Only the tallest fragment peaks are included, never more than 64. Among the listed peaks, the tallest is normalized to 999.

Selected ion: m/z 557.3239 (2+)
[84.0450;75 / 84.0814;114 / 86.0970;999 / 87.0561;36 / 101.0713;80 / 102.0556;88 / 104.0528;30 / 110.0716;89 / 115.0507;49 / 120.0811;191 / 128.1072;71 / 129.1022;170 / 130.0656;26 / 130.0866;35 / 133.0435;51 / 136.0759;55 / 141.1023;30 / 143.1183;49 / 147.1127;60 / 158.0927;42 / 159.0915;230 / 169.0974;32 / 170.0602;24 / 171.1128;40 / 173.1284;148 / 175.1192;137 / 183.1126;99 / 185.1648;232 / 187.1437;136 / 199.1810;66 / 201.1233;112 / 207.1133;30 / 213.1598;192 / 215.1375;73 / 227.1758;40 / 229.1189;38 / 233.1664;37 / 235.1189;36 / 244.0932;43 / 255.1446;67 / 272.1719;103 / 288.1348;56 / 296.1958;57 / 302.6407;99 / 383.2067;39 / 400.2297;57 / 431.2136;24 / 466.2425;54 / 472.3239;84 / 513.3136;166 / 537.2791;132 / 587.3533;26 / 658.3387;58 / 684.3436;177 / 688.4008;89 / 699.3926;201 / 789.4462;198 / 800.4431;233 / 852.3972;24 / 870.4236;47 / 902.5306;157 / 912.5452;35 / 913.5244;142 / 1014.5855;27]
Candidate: VTLTWLQPR
Reliability: 0.99
Formula: C52H84N14O13
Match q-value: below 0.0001
Species: Echinococcus multilocularis
Measured neutral mass: 1112.633 Da
Ion assignments: {"imm Q-NH3": 84.0450, "imm L/I": 86.0970, "imm Q": 101.0713, "y1-NH3": 158.0927, "imm W": 159.0915, "a2": 173.1284, "y1": 175.1192, "b2-H2O": 183.1126, "internal TL-CO": 187.1437, "b2": 201.1233, "internal TL": 215.1375, "y2-NH3": 255.1446, "y2": 272.1719, "internal TW": 288.1348, "b3-H2O": 296.1958, "y3-NH3": 383.2067, "y3": 400.2297, "y4": 513.3136, "y5": 699.3926, "y6": 800.4431, "y7": 913.5244}
Probably co-isolated: VLITTDLLAR, 2+, precursor 557.85. Ions: b2 213.1598, y4 472.3239, y5 587.3533, y6 688.4008, y7 789.4462, y8 902.5306

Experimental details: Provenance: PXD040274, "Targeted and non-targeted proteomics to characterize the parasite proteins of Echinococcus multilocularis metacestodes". The sample derives from Echinococcus multilocularis. Conditions of this sample: material: metacestode vesicle tissue; method: nanoLC C18, Q Exactive, data-dependent label-free. Digestion of the proteins employed trypsin. Dissociation method: HCD.